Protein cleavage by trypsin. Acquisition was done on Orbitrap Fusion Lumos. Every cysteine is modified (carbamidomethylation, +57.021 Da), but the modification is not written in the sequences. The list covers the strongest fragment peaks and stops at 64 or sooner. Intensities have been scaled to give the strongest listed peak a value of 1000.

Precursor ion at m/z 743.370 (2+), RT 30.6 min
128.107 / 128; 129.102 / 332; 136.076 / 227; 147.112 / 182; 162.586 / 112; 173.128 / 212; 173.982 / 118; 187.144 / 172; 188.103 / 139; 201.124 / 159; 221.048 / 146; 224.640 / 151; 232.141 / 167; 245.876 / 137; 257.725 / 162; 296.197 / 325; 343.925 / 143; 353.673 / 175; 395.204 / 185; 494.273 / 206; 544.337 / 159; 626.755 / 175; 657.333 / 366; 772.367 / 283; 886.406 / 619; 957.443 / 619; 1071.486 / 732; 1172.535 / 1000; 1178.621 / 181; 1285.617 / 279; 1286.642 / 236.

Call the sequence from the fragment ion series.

Precursor neutral mass is 1484.725 Da (m/z 743.370, charge state 2+).

Take water plus a proton (19.018) as the start and read the y series from the C-terminus:
y2 232.141: +213.123 = a gap (could be G + R, or N + V, in either order)
y3 395.204: +163.063 = Y
y4 494.273: +99.069 = V
y5 657.333: +163.060 = Y
y6 772.367: +115.034 = D
y7 886.406: +114.039 = N
y8 957.443: +71.037 = A
y9 1071.486: +114.043 = N
y10 1172.535: +101.049 = T
y11 1285.617: +113.082 = L/I
From the end of the y ladder to the whole peptide (MH+): 200.12 = a gap (could be L/I + S, or T + V, in either order)

Partial sequence: {200.12}LTNANDYVY{213.123}. L is written for L/I.

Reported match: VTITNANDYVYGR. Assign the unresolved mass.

The gap of 200.12 is VT, calculated 200.116.
The gap of 213.123 is GR, calculated 213.123.
Its calculated mass is 1484.726 Da, and the precursor gives 1484.725.

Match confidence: 0.99
Peak labels: 136.08 is imm. Y | 173.13 is a2 | 201.12 is b2 | 232.14 is y2 | 296.20 is b3-H2O | 395.20 is y3 | 494.27 is y4 | 657.33 is y5 | 772.37 is y6 | 886.41 is y7 | 957.44 is y8 | 1071.49 is y9 | 1172.54 is y10 | 1285.62 is y11